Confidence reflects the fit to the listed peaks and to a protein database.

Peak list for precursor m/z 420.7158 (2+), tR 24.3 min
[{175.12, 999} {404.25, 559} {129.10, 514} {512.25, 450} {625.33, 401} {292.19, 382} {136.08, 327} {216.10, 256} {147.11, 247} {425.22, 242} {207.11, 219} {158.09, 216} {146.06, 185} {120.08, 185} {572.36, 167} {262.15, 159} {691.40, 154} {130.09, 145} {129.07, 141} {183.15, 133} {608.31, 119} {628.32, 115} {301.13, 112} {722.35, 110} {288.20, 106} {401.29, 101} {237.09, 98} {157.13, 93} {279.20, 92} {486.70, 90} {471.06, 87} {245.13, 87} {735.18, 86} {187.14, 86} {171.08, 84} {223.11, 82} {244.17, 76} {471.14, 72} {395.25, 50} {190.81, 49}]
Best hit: TNLSYSR
Assignment confidence: confident, 99%
Alternative assignments: n/a
Elemental formula: C35H57N11O13 | Calculated monoisotopic mass: 839.4137 Da | Mass error: +3.9 ppm | Intensity explained: 43% | Bonds covered: 5 of 6
Annotated peaks: imm. Y (136.08), y1-17 (158.09), y1 (175.12), b2 (216.10), y2-17 (245.13), y2 (262.15), y3 (425.22), y4 (512.25), y5-17 (608.31), y5 (625.33), y6-17 (722.35)

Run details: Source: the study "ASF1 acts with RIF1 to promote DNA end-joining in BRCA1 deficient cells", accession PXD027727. Sample origin: Homo sapiens. Recorded for this sample: strain: HEK293T; material: cells; genotype: SFB tag knock-in at endogenous RIF1 N-terminus; treatment: bait: SFB-RIF1; extract: chromatin fraction, tandem affinity purification. Enzyme: trypsin. Mass spectrometer: Q Exactive HF. Fragmentation method: HCD.